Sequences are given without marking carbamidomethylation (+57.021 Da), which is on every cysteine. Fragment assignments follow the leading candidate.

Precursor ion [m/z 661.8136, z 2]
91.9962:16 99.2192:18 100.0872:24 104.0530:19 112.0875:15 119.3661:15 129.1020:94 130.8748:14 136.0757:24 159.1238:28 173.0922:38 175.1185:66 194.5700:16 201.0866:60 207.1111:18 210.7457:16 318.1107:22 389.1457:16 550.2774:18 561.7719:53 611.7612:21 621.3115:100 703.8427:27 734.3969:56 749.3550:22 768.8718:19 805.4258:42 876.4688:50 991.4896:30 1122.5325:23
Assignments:
- 175.1185: y1 +R
- 550.2774: y4 +SCK
- 621.3115: y5 +A
- 734.3969: y6 +I
- 805.4258: y7 +A
- 876.4688: y8 +A
- 991.4896: y9 +D
- 1122.5325: y10 +M
- 561.7719: y10++
- 201.0866: b2 +AE
- 173.0922: a2
- 318.1107: int(MDA)
- 389.1457: int(MDAA)
- 104.0530: immonium M
- 112.0875: immonium R-NH3
Interpretation: AEMDAAIASCKR (0.99)
Mods: only the fixed ones; Intensity explained: 62%; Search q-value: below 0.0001; Species: Homo sapiens; Order not fixed by the main ion series: A1-E2, S9-K11

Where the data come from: Organisms in this study: Homo sapiens and Mus musculus. The sample was digested using trypsin. Mass spectrometer: Q Exactive.